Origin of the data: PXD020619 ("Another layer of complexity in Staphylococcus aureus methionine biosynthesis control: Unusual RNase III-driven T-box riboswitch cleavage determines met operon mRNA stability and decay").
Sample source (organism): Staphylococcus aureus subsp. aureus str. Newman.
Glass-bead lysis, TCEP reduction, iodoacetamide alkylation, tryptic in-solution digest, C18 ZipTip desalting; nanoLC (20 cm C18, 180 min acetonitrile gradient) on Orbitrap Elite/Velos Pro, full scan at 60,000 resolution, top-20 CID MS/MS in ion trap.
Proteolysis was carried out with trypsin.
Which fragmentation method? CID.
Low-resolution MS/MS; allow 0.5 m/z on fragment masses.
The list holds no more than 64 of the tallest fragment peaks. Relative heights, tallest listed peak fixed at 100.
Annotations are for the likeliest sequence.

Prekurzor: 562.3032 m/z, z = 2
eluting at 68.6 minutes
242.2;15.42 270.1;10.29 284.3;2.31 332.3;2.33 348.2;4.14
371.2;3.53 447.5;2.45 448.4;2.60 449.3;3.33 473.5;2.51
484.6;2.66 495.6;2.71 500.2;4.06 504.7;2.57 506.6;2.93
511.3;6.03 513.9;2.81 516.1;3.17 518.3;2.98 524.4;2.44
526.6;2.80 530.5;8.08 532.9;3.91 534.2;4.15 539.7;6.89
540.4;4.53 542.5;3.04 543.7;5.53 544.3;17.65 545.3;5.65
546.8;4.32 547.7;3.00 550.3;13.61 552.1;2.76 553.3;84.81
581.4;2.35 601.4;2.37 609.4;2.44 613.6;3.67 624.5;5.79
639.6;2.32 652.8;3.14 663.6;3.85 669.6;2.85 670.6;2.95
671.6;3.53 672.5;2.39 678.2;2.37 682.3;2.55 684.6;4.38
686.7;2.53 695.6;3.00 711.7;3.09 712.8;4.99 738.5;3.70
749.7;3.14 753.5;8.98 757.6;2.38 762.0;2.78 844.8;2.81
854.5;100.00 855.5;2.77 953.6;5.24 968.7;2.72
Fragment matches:
- 348.2: y4
- 511.3: y5 +Y
- 624.5: y6 +I
- 753.5: y7 +E
- 854.5: y8 +T
- 953.6: y9 +V
- 270.1: b2 +[+57.0215]-IV
- 371.2: b3 +T
- 500.2: b4 +E
- 613.6: b5 +I
- 242.2: a2
- 553.3: precursor-H2O^2
- 855.5: y8+i
Best hit: [+57.0215]-IVTEIYGGSK
How sure: 85%
Alternative assignments: none of these (prob. 15%)
Elemental formula: C50H82N12O17
Theoretical neutral mass: 1122.5921 Da
Intensity explained: 57%
Cleavages seen: 6 of 9
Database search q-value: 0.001
Organism: Staphylococcus aureus
Order not fixed by the main ion series: G7-K10